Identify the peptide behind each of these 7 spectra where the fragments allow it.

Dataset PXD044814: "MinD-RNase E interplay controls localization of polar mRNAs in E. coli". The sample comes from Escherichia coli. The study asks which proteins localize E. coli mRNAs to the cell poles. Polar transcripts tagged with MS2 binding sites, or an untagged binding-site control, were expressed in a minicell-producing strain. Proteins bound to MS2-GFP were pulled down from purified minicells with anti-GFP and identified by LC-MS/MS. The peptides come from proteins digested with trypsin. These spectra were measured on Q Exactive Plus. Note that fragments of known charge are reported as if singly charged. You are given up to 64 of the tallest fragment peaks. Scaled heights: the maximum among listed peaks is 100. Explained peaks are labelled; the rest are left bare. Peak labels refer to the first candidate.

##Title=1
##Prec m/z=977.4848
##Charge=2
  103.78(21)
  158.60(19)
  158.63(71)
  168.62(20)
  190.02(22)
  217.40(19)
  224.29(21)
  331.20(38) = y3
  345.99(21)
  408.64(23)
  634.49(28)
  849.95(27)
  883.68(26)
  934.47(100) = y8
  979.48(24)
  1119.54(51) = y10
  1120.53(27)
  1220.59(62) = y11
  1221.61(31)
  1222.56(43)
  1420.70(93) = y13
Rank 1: FTGEVSLTGQPFVMEPSK (very likely)

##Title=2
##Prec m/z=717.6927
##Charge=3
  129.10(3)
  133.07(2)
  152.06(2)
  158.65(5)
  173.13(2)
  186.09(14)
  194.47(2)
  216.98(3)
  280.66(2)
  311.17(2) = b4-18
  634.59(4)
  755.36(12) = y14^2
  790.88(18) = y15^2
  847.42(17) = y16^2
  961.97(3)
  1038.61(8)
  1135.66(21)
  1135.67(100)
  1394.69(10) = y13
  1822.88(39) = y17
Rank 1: GATVELADGVEGYLRASEASR (very likely)

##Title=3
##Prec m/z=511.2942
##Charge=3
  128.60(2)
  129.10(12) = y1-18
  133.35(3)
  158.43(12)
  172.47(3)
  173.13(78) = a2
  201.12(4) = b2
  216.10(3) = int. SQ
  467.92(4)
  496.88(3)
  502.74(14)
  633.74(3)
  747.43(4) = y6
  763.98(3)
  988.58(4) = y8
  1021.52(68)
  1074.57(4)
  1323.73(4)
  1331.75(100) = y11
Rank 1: SISQQKITLEEKK (very likely)

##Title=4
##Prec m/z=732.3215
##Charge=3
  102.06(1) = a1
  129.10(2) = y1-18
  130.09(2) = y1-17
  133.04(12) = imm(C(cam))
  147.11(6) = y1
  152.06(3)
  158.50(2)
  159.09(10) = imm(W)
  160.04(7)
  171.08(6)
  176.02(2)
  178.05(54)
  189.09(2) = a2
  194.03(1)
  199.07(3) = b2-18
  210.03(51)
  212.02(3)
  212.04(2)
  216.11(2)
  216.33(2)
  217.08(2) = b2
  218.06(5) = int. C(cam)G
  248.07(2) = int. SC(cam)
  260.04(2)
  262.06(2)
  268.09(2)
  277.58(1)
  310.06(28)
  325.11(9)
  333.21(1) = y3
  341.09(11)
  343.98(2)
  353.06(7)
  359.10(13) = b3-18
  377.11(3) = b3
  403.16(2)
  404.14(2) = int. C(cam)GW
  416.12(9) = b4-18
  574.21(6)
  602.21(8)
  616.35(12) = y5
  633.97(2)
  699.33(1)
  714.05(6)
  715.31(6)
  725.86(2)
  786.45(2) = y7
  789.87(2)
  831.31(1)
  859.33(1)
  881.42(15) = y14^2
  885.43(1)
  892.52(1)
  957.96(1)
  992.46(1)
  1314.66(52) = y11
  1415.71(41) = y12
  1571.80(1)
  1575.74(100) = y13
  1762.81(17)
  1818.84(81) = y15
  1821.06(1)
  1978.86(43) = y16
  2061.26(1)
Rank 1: ESC(cam)GWC(cam)TPC(cam)RDGLPWSVK (near certain)

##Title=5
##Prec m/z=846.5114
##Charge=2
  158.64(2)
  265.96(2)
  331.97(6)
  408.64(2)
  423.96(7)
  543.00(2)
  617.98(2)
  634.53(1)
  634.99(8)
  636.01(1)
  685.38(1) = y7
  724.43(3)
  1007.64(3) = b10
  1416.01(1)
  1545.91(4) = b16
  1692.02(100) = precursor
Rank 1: SRVAKAPVVVPAGVDVK (toss-up)

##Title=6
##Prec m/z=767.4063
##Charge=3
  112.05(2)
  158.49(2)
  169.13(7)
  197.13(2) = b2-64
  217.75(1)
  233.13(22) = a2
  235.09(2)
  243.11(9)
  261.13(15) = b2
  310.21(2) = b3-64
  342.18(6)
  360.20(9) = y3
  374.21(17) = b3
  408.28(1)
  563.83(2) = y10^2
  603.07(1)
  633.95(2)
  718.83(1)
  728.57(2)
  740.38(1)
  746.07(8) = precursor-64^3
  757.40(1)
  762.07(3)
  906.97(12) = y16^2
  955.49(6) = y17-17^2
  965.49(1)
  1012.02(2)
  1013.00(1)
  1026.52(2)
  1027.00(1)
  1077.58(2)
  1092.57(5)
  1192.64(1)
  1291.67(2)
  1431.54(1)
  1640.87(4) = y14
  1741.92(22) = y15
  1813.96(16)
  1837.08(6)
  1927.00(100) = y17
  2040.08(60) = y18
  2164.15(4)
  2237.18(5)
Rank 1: M(ox)LINATQQEELRVALVDGQR (very likely)

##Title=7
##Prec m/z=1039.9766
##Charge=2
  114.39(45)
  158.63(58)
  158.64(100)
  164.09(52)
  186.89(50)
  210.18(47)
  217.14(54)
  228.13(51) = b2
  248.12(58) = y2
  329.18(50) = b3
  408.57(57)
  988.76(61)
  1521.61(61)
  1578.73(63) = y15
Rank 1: VQTGDGINNDVDTKTDGTTQ (toss-up)